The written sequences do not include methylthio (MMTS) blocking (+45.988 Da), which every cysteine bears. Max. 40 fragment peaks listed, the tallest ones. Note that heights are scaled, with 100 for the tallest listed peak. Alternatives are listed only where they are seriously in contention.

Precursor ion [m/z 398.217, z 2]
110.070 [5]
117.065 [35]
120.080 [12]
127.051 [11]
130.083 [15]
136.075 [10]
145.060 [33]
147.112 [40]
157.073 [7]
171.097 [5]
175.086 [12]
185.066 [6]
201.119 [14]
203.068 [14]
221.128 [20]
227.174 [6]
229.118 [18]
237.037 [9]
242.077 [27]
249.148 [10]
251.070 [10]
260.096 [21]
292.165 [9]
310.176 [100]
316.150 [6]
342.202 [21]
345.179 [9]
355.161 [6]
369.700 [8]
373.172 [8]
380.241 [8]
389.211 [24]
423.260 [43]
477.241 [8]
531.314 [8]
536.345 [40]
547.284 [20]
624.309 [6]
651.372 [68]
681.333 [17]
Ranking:
1. DGSLLYK	0.98
PTMs: none; Formula: C36H58N8O12; Theoretical neutral mass: 794.4174 Da; Bond coverage: 4 of 6; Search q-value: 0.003; Measured neutral mass: 794.419 Da
Ions assigned: 136.075 = imm Y; 145.060 = a2+; 147.112 = y1+; 227.174 = int LL; 242.077 = b3-H2O+; 292.165 = y2-H2O+; 310.176 = y2+; 345.179 = a4+; 355.161 = b4-H2O+; 373.172 = b4+; 389.211 = p-H2O++; 423.260 = y3+; 536.345 = y4+

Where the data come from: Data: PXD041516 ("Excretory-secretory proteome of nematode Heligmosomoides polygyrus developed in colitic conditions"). Sampled organism(s): Heligmosomoides polygyrus bakeri. Experimental condition: material: excretory-secretory products; time: L4 stage (6 days post infection). Proteolysis: trypsin. Tandem mass spectra were obtained on LTQ Orbitrap Elite.